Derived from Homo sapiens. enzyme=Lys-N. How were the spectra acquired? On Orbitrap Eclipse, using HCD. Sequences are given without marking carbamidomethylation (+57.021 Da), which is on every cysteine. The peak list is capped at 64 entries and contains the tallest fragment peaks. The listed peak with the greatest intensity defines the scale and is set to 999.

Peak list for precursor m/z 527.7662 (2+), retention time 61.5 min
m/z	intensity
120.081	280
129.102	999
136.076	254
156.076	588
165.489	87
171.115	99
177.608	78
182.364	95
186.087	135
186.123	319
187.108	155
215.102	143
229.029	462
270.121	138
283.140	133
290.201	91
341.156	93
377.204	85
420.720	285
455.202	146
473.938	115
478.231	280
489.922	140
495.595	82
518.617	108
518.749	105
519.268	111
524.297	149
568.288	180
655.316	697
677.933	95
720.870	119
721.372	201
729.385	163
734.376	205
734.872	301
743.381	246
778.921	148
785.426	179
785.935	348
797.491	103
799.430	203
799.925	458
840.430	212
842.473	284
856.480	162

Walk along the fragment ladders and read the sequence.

The neutral mass calculated from the precursor m/z 527.7662 and charge 2+ is 1053.518 Da.

The y series goes from the C-terminus, and its starting value is water plus a proton (19.018):
y1 156.076: +137.058 = H
y ion 270.121: +114.045 = tentatively N, or G + G
y ion 341.156: +71.035 = A
y ion 455.202: +114.046 = N
y ion 568.288: +113.086 = L/I
y ion 655.316: +87.028 = S
y ion 840.430: +185.114 = a gap that may be G + K (this step gives no order)
Last y ion to whole peptide (MH+): 214.10 = a gap that may be D + V (this step gives no order)

b series, read from the N-terminus, beginning at a proton (1.007):
b2 215.102: +214.095 = a gap that may be D + V (this step gives no order)
b ion 785.426: +570.324 = an unassigned stretch
Step from the last b ion to MH+ less water: 251.09 = a gap that may be H + N (this step gives no order)

The steps fix <214.095><185.114>SLNA<114.045>H, where a mass stands for residues that they leave open. Any L could be I.

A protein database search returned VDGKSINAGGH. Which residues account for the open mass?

VD weighs 214.095, for the gap of 214.095.
GK weighs 185.116, for the gap of 185.114.
GG weighs 114.043, for the gap of 114.045.
The whole peptide comes to 1053.520 Da, against 1053.518 measured.

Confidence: 99%
What each peak is: 156.08 = y1 +H, 270.12 = y3 +GG, 341.16 = y4 +A, 455.20 = y5 +N, 568.29 = y6 +I, 655.32 = y7 +S, 840.43 = y9 +GK, 420.72 = y9^2, 478.23 = y10^2 +D, 215.10 = b2 +VD, 785.43 = b8, 187.11 = a2, 186.09 = internal AGG